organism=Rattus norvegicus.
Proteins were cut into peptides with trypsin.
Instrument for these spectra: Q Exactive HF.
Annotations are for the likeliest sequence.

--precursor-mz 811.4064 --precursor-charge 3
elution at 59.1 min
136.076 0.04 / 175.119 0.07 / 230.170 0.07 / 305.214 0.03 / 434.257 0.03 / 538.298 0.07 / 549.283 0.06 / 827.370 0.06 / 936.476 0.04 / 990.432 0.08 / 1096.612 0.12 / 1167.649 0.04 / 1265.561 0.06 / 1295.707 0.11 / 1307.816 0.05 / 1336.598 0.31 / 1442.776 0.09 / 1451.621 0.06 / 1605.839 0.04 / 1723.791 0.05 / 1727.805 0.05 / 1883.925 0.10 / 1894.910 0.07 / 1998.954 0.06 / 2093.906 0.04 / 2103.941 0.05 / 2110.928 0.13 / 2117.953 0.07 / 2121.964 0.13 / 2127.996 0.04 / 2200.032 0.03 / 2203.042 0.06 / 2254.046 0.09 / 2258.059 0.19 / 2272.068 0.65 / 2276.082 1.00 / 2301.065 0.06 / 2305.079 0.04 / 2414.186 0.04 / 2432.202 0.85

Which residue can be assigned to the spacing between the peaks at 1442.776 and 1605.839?
Taking the difference yields 163.063, in agreement with tyrosine (Y), residue mass 163.063.

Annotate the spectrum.
175.12 -> y1, 538.30 -> y4, 827.37 -> y6, 990.43 -> y7, 1265.56 -> y9, 1336.60 -> y10, 1451.62 -> y11, 1883.93 -> y12, 1998.95 -> y13, 434.26 -> b1, 549.28 -> b2, 1096.61 -> b4, 1167.65 -> b5, 1295.71 -> b6, 1442.78 -> b7, 1605.84 -> b8, 1894.91 -> b10, 2432.20 -> precursor, 136.08 -> immonium Y, 305.21 -> tag ion

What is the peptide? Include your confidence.
[TMTpro]-EDK[TMTpro]DAQFYC[Carbamidomethyl]ELSYR
Confidence in the match: firm
Could also be: none close

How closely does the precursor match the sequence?
Theoretical m/z 811.4064; mass error -0.1 ppm.

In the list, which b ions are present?
b1, b2, b4, b5, b6, b7, b8 and b10.

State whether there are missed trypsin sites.
Count: 1. Location: after K3.